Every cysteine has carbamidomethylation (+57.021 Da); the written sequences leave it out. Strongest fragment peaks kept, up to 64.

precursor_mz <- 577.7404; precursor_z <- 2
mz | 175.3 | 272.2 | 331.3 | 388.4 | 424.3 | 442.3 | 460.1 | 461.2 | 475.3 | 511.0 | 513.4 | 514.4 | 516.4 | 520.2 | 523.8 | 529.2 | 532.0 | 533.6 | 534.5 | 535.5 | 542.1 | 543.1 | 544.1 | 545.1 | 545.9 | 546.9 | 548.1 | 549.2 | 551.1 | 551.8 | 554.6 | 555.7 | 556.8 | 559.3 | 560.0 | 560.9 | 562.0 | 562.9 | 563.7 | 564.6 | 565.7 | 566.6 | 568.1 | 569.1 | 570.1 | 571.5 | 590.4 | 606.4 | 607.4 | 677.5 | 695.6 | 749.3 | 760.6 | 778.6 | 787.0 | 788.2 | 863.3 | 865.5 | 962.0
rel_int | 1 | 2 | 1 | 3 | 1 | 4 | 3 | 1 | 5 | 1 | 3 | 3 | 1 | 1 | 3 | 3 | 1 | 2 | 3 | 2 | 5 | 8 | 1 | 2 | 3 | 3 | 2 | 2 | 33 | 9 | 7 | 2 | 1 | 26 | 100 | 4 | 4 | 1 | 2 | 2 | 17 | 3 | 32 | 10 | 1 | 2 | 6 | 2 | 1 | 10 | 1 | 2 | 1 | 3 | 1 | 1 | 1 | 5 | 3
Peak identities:
388.4  y4+
475.3  y5+ +S
590.4  y6+ +D
677.5  y7+ +S
778.6  y8+ +T
865.5  y9+ +S
513.4  y10++ +C
460.1  b4-H2O+
461.2  b4-H2O+ M+1
Leading candidate: ECSTSDSGGVR
Reliability: strong
PTMs: only the fixed ones | Explained intensity: 10% | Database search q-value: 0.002 | Residues the ladder does not order: G8-R11

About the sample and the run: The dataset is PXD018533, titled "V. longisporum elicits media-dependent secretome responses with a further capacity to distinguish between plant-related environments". The sample was prepared from Verticillium longisporum. Recorded for this sample: strain: Vl43; material: culture supernatant (exoproteome); medium: simulated xylem medium; time: 4 days in test medium after 4 days pre-culture. Digest: trypsin. Tandem mass spectra were obtained on LTQ Orbitrap Velos by means of CID fragmentation. Expect fragment mass errors of up to 0.5 m/z.